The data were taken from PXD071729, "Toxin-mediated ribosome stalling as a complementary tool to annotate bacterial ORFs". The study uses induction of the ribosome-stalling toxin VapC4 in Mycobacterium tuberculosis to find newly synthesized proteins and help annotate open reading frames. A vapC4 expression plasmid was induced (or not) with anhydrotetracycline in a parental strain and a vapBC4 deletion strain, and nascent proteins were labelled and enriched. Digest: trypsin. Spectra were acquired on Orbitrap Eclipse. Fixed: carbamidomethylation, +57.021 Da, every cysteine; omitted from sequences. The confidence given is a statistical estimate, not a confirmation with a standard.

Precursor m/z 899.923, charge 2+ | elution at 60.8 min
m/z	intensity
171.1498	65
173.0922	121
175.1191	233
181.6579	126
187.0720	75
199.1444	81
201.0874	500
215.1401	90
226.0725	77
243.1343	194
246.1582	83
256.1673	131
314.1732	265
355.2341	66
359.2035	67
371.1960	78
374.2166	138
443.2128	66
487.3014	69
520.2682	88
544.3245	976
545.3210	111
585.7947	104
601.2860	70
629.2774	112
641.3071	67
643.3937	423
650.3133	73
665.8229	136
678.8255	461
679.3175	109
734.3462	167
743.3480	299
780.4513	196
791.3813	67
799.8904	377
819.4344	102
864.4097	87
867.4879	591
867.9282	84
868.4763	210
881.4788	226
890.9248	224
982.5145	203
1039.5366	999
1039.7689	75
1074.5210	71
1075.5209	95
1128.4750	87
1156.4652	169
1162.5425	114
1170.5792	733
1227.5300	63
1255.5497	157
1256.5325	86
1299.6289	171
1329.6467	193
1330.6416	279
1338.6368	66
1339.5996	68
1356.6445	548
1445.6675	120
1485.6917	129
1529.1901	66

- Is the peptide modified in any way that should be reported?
  No modifications to list.

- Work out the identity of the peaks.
  175.1191  y1 +R
246.1582  y2 +A
374.2166  y3 +Q
487.3014  y4 +L
544.3245  y5 +G
643.3937  y6 +V
780.4513  y7 +H
867.4879  y8 +S
982.5145  y9 +D
1039.5366  y10 +G
520.2682  y10^2+
1170.5792  y11 +M
585.7947  y11^2+
1299.6289  y12 +E
650.3133  y12^2+
1356.6445  y13 +G
678.8255  y13^2+
1485.6917  y14 +E
743.3480  y14^2+
799.8904  y15^2+ +L
864.4097  y16^2+ +E
201.0874  b2 +AE
314.1732  b3 +L
443.2128  b4 +E
629.2774  b6 +GE
1156.4652  b11
1255.5497  b12 +V
641.3071  y12-H2O^2+
1338.6368  y13-H2O
734.3462  y14-H2O^2+
791.3813  y15-NH3^2+
173.0922  a2
601.2860  a6
1128.4750  a11
890.9248  p-H2O^2+
187.0720  int EG
215.1401  int EL-CO
243.1343  int EL

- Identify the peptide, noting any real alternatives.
  AELEGEMGDSHVGLQAR
Match probability: 99%
Alternative assignments: none in contention

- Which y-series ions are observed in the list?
  y1, y2, y3, y4, y5, y6, y7, y8, y9, y10, y11, y12, y13, y14, y15 and y16.

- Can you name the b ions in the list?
  b2, b3, b4, b6, b11 and b12.